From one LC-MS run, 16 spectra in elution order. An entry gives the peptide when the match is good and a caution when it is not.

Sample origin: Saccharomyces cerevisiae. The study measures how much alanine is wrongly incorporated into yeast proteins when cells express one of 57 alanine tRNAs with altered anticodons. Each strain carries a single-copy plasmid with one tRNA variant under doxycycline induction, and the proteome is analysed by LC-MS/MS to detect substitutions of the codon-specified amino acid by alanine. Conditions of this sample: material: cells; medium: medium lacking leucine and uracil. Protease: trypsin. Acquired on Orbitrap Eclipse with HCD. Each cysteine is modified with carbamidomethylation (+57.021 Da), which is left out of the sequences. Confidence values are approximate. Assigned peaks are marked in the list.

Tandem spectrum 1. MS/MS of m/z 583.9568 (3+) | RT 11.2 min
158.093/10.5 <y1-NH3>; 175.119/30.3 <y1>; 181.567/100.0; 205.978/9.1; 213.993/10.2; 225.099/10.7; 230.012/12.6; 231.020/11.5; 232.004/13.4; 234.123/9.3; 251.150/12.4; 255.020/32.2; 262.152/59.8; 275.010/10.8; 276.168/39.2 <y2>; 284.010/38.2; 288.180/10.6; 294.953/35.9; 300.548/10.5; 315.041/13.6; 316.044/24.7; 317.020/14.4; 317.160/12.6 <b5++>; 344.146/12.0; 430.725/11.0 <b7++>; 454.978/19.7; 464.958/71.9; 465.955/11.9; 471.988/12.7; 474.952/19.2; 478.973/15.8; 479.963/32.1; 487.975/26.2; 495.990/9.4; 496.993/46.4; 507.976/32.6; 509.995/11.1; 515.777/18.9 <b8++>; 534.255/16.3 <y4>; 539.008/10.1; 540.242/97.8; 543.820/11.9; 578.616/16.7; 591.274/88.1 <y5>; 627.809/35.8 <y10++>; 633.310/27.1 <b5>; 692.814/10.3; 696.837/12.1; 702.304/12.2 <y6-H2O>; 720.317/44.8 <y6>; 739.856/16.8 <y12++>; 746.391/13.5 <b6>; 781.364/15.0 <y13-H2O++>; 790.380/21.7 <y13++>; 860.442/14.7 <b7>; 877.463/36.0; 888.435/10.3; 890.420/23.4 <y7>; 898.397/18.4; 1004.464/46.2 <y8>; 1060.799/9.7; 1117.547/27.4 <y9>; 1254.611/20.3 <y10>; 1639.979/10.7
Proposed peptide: K[+42.0106]TSHHLNK[+42.0106]EGEETR
Confidence: 90%
Molecular formula: C72H116N24O27 | Mass error: +2.5 ppm | Species: Saccharomyces cerevisiae

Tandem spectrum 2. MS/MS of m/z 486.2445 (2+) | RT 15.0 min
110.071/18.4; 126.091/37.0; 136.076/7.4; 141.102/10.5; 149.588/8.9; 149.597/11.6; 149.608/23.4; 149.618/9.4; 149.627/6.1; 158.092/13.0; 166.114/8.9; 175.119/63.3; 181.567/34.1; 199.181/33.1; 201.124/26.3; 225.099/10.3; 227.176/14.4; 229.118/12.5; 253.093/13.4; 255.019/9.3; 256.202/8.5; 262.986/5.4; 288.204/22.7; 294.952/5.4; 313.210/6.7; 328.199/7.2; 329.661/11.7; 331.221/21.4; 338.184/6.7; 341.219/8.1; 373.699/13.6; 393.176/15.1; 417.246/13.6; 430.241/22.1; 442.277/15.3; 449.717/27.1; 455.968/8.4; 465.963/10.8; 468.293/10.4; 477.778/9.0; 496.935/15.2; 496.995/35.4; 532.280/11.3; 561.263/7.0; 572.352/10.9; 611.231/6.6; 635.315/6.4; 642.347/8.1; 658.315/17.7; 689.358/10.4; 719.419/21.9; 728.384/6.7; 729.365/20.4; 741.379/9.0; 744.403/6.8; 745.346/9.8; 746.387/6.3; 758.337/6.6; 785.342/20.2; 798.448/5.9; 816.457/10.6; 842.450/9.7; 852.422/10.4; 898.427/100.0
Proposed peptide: no confident match

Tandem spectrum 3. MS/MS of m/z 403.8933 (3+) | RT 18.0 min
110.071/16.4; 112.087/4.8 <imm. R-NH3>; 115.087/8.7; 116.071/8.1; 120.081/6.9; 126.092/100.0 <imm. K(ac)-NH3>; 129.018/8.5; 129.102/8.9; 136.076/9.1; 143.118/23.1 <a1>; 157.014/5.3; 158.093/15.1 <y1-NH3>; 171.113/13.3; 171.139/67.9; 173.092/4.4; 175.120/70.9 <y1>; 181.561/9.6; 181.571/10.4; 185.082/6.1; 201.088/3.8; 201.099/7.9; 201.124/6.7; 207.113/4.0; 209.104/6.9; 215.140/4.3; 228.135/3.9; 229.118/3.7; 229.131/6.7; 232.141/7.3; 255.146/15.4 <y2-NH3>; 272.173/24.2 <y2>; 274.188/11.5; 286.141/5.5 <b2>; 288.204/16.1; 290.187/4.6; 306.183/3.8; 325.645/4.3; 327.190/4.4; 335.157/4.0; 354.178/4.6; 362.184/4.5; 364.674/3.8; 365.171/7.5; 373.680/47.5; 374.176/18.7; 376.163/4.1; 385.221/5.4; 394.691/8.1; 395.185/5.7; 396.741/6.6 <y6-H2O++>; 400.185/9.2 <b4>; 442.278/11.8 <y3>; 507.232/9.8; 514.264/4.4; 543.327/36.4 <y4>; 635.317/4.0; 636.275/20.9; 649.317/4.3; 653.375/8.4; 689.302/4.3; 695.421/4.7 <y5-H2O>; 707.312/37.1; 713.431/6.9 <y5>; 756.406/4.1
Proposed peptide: K[+42.0106]DGGPK[+42.0106]TK[+42.0106]PR
Confidence: 75%
Could also be: [+42.0106]-KDGGPK[+42.0106]TK[+42.0106]PR, probability 10%
Species: Saccharomyces cerevisiae

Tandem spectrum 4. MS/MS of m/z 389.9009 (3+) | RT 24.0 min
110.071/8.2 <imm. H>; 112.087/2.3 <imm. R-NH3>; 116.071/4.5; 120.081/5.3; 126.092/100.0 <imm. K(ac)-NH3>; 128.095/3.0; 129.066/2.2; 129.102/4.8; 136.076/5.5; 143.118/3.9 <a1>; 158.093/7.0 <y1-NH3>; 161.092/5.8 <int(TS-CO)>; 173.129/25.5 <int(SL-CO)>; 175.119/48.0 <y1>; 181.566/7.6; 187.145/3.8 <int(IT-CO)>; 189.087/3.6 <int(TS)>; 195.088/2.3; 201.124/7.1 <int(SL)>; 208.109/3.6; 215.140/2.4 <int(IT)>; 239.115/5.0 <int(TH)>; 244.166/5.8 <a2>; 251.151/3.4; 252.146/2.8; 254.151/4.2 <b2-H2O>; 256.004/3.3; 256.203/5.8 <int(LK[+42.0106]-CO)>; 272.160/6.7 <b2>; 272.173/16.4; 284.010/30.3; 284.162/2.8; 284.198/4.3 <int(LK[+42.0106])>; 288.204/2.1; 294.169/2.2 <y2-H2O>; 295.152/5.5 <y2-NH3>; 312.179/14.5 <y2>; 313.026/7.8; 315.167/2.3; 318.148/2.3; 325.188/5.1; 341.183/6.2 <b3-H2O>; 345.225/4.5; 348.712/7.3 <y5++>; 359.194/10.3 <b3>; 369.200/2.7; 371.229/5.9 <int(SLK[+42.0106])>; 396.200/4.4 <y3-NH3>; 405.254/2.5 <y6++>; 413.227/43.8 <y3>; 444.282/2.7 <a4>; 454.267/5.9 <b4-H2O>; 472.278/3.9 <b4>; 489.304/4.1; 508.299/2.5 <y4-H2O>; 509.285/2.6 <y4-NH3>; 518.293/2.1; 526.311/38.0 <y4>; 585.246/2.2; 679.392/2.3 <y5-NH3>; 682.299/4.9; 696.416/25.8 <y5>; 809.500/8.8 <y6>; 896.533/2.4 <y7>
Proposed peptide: K[+42.0106]TSLK[+42.0106]ITHR
Confidence: 85%
Molecular formula: C51H90N16O15 | Mass error: +3.2 ppm | Species: Saccharomyces cerevisiae

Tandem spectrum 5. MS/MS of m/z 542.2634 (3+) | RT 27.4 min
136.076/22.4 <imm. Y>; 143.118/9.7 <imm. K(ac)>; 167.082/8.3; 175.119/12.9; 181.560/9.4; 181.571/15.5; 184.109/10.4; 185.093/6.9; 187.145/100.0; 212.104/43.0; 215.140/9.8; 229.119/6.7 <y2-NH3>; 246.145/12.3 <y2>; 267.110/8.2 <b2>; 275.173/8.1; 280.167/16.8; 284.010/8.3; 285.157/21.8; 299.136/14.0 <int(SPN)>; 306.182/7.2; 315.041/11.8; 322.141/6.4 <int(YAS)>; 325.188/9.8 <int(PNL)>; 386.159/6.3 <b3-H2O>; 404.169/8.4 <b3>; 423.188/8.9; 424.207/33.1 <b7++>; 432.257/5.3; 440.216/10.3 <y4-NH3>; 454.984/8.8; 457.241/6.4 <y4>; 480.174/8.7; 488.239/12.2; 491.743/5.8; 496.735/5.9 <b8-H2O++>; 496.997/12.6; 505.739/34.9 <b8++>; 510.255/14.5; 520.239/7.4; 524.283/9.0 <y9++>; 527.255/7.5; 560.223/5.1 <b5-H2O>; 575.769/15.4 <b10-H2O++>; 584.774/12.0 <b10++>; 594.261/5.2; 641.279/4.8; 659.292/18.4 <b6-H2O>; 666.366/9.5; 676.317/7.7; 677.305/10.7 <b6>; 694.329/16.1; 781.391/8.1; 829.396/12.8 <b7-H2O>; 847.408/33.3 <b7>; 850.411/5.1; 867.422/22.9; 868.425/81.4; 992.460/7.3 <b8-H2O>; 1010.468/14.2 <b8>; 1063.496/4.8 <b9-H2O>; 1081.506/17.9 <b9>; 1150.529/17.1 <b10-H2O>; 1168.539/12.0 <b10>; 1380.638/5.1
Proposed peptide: EHHSSVK[+42.0106]YASPNLN
Confidence: 99%
Molecular formula: C70H105N21O24 | Mass error: +2.6 ppm | Species: Saccharomyces cerevisiae

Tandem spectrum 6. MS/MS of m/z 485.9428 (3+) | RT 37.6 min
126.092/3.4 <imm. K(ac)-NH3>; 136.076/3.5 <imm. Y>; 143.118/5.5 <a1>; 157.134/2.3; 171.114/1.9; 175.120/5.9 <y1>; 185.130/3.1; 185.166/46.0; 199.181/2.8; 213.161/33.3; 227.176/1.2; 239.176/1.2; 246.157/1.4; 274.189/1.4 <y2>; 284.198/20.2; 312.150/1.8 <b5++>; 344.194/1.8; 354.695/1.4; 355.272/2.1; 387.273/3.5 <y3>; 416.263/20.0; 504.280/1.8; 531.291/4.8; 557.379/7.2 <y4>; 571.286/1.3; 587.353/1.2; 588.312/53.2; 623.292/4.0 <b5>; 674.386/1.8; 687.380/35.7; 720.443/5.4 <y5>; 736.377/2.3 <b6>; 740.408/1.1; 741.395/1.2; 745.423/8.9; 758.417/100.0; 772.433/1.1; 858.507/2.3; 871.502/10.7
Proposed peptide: K[+42.0106]SHNNLYK[+42.0106]IVR
Confidence: 40%

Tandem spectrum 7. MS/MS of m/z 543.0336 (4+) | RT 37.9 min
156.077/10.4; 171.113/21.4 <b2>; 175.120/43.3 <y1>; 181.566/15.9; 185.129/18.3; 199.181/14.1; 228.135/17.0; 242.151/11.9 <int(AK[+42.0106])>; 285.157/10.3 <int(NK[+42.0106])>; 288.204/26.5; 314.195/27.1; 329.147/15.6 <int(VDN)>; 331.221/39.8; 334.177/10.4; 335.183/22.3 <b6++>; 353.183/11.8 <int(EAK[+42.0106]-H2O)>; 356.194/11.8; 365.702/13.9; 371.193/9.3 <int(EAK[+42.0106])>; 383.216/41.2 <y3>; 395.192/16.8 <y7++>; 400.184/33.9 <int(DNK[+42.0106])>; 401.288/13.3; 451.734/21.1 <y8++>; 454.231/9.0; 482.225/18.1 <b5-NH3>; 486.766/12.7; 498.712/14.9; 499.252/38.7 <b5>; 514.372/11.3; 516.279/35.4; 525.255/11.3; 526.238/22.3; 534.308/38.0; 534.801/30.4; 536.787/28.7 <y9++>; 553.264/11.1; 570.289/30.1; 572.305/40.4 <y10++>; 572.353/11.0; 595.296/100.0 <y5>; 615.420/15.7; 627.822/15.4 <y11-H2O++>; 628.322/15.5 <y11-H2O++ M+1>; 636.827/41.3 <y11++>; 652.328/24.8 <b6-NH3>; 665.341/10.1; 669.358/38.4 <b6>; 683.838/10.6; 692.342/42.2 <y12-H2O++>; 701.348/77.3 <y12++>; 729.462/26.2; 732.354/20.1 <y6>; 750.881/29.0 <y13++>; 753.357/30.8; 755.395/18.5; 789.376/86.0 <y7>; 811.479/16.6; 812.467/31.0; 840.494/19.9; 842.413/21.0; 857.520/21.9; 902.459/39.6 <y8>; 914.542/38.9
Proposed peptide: VAVDNK[+42.0106]VEEAK[+42.0106]IGHPDHAR
Confidence: 90%
Molecular formula: C93H149N29O31 | Mass error: +3.6 ppm | Species: Saccharomyces cerevisiae

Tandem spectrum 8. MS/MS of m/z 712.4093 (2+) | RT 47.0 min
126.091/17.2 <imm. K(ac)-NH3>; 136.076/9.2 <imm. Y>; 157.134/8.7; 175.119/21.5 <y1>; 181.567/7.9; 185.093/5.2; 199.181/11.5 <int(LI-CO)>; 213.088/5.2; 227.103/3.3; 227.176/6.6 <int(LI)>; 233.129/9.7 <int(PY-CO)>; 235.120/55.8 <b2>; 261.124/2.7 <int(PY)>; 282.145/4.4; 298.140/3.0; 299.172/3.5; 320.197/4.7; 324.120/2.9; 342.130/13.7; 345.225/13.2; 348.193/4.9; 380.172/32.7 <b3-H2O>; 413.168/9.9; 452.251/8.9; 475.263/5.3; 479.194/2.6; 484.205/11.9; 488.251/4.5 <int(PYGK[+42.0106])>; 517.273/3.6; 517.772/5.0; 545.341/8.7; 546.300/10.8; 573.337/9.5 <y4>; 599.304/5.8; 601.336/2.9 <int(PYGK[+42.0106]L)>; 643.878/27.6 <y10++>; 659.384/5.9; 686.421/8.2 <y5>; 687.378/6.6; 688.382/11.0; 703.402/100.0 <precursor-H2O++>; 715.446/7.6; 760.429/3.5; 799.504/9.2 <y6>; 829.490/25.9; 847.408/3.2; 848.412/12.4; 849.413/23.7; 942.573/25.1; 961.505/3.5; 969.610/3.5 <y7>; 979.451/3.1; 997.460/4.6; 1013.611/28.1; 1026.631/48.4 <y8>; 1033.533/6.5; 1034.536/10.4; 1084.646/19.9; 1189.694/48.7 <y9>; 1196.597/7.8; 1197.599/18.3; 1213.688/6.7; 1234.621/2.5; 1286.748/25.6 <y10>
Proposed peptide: HPYGK[+42.0106]LIK[+42.0106]IDR
Confidence: 90%
Molecular formula: C66H106N18O17 | Mass error: +4.0 ppm | Species: Saccharomyces cerevisiae

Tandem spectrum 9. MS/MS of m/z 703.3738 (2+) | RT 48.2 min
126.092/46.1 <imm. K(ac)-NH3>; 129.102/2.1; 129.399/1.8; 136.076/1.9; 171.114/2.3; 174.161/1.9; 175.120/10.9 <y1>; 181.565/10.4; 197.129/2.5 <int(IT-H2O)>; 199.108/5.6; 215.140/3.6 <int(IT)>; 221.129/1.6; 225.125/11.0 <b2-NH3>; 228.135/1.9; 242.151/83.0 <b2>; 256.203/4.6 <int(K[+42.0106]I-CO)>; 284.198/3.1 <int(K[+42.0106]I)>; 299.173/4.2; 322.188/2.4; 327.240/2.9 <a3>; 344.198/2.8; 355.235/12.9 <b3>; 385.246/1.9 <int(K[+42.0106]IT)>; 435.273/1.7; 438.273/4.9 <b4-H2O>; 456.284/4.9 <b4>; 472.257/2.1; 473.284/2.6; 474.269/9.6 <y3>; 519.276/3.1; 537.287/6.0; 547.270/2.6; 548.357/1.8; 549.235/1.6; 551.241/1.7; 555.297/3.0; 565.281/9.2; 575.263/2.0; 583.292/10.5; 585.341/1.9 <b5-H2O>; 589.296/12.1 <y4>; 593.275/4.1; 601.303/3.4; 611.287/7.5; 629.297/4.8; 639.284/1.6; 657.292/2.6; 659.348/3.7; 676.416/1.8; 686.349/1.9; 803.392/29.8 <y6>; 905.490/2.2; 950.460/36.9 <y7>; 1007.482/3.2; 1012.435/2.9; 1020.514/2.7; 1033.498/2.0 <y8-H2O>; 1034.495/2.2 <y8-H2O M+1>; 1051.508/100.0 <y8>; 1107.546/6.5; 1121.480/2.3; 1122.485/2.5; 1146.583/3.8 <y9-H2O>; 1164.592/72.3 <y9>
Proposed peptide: AK[+42.0106]ITFVDDK[+42.0106]ER
Confidence: 90%
Molecular formula: C62H100N16O21 | Mass error: +5.8 ppm | Species: Saccharomyces cerevisiae

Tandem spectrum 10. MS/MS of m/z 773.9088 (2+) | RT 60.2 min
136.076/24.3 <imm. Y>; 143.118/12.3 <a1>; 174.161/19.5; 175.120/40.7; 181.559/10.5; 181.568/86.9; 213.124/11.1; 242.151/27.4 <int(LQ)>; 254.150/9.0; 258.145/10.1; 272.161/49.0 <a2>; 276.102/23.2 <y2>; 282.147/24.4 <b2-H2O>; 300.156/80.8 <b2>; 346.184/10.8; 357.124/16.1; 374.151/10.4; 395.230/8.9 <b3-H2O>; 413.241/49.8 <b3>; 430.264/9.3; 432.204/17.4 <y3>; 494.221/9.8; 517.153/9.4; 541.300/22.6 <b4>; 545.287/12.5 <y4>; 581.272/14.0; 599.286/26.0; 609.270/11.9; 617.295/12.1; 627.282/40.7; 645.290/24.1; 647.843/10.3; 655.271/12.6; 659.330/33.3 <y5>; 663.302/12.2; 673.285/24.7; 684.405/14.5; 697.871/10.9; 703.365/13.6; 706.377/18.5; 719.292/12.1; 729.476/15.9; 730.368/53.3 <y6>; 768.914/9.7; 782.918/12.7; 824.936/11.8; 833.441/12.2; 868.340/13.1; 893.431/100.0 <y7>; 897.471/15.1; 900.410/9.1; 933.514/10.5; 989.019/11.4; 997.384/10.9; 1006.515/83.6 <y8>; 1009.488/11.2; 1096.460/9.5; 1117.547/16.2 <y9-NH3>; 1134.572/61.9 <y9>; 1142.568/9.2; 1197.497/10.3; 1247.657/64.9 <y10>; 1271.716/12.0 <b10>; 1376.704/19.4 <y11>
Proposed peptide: K[+42.0106]ELQLYANLRPC
Confidence: 99%
Molecular formula: C68H111N19O20S | Mass error: +3.7 ppm | Species: Saccharomyces cerevisiae

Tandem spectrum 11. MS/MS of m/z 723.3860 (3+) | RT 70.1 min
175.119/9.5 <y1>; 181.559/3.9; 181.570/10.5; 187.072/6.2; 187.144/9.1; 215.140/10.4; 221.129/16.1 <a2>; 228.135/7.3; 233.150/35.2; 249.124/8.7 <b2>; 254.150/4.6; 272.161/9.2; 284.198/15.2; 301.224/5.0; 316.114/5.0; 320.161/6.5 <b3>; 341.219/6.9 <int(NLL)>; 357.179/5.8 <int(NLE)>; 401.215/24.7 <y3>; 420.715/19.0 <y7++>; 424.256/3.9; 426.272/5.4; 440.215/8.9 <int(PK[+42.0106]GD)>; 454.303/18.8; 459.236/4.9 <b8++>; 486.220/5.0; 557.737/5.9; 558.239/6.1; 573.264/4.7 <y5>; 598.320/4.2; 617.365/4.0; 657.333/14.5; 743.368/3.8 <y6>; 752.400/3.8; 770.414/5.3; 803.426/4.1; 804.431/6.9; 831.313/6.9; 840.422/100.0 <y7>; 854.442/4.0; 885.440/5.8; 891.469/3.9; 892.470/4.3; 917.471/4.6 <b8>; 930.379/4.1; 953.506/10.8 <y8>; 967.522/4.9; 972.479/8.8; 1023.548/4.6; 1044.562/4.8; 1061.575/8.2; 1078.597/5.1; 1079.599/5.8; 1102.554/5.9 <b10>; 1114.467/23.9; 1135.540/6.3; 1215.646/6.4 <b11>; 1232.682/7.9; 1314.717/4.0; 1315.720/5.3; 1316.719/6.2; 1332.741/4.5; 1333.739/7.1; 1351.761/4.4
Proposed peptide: TFAANLEK[+42.0106]ANLLPK[+42.0106]GDPER
Confidence: 85%
Molecular formula: C96H154N26O31 | Mass error: +4.1 ppm | Species: Saccharomyces cerevisiae

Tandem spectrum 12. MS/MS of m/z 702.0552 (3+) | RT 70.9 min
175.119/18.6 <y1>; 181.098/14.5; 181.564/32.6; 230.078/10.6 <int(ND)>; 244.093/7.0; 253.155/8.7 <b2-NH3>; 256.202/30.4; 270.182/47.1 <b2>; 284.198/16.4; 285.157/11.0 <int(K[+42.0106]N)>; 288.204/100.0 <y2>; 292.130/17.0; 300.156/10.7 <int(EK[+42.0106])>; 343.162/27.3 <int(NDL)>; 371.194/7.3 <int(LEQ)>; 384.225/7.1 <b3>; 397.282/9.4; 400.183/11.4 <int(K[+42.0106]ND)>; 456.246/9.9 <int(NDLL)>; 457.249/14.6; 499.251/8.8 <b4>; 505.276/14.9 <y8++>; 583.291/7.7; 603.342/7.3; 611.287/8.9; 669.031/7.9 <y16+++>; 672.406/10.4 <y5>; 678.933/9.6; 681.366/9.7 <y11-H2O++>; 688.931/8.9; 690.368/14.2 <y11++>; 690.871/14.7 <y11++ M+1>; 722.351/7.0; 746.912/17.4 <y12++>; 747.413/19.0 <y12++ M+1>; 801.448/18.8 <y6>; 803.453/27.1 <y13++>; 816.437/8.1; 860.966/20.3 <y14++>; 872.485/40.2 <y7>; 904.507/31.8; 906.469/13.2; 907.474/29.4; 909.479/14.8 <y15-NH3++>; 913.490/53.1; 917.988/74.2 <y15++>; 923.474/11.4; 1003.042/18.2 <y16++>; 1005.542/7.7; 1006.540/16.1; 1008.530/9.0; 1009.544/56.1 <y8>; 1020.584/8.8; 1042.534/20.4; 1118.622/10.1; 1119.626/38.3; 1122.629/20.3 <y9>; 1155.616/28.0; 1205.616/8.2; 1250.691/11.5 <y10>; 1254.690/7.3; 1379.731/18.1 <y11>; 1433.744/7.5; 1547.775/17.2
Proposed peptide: VK[+42.0106]NDLLEQLHAEK[+42.0106]VDIR
Confidence: 90%
Molecular formula: C92H154N26O30 | Mass error: +5.4 ppm | Species: Saccharomyces cerevisiae

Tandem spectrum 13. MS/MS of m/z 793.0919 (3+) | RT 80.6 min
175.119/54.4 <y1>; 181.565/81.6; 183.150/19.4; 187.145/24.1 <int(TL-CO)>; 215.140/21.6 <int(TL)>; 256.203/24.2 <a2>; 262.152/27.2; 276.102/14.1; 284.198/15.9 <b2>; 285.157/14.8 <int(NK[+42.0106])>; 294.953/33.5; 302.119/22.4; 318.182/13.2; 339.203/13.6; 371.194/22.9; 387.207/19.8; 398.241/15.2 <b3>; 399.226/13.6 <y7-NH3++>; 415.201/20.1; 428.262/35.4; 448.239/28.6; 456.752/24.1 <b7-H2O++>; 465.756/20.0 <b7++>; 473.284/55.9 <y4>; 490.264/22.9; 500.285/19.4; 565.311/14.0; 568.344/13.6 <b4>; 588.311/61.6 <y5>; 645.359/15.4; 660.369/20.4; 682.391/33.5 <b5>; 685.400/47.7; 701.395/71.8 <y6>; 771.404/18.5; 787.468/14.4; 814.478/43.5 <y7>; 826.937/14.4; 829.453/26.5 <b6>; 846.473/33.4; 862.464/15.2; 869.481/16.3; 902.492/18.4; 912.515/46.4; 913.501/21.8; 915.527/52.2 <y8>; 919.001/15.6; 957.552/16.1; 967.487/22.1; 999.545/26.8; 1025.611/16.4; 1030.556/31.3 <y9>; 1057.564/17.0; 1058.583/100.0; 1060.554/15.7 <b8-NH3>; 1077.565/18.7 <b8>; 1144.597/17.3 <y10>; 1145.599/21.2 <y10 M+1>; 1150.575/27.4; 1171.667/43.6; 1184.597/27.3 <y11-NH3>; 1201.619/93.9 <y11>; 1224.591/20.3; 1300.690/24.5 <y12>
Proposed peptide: K[+42.0106]LNK[+42.0106]NFTFVGNDTLLDQAVR
Confidence: 90%
Molecular formula: C106H169N29O33 | Mass error: +4.2 ppm | Species: Saccharomyces cerevisiae

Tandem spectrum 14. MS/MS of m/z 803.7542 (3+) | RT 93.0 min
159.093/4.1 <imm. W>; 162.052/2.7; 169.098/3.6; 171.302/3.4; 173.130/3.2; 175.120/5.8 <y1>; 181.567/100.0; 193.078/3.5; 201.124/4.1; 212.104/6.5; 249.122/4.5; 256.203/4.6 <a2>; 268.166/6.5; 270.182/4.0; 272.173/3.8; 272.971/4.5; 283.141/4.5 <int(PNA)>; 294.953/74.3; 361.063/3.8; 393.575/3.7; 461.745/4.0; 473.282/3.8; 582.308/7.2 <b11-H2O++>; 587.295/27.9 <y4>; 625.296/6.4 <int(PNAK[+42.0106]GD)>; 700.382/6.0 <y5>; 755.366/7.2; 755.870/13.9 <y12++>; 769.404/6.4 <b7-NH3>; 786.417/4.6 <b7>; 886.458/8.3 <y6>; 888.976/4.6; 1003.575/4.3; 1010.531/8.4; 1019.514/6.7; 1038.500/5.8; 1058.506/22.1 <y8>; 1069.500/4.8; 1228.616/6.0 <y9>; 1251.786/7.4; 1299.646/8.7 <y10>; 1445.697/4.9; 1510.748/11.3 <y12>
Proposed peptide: K[+42.0106]LNSMGLIPNAK[+42.0106]GDWLPWER
Confidence: 40%

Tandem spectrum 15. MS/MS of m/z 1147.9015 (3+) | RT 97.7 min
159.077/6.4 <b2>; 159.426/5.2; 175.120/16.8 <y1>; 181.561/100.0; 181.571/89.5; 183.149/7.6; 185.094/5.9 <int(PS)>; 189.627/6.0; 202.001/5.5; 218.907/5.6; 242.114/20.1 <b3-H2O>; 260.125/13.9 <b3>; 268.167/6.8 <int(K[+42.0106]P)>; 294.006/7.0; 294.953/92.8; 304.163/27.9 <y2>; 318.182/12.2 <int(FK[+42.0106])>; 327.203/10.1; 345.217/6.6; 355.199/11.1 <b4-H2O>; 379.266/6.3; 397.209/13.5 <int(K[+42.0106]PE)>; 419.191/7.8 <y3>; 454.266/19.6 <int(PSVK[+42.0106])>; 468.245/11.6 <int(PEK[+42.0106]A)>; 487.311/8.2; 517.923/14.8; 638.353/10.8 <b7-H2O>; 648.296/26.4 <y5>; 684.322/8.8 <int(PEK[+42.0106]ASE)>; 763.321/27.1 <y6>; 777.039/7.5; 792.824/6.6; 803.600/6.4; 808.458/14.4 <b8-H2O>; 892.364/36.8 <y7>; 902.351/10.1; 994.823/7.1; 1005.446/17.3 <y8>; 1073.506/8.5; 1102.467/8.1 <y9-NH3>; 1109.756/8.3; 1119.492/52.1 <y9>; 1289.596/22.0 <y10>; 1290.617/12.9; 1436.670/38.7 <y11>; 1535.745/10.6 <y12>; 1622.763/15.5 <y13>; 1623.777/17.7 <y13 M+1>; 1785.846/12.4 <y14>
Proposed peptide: TGTIPSVK[+42.0106]PEK[+42.0106]ASEFYSVFK[+42.0106]NIEDQTDER
Confidence: 90%
Molecular formula: C152H233N37O54 | Mass error: +5.9 ppm | Species: Saccharomyces cerevisiae

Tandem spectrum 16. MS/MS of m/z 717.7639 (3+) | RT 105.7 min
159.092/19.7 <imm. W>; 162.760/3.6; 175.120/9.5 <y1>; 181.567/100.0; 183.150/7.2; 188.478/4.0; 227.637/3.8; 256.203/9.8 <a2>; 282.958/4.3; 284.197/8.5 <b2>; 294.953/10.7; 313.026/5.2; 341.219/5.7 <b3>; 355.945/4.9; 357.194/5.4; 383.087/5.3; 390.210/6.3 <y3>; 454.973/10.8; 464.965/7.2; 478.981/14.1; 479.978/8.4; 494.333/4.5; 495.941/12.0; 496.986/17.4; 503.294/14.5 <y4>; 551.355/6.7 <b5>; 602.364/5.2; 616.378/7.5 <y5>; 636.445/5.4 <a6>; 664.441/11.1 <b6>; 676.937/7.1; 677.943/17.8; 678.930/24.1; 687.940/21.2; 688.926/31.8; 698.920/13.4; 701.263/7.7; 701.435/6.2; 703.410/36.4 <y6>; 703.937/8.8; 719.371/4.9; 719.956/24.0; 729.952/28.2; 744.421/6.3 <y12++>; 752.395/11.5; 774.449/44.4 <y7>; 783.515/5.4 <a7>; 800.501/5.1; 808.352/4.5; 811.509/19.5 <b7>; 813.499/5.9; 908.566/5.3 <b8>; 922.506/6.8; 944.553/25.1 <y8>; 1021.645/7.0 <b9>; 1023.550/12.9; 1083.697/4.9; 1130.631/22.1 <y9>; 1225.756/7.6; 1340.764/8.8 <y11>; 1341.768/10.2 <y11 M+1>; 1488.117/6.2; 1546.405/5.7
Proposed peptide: K[+42.0106]LGPLIFPLWK[+42.0106]ASLLQSR
Confidence: 90%
Molecular formula: C104H167N25O24 | Mass error: +3.8 ppm | Species: Saccharomyces cerevisiae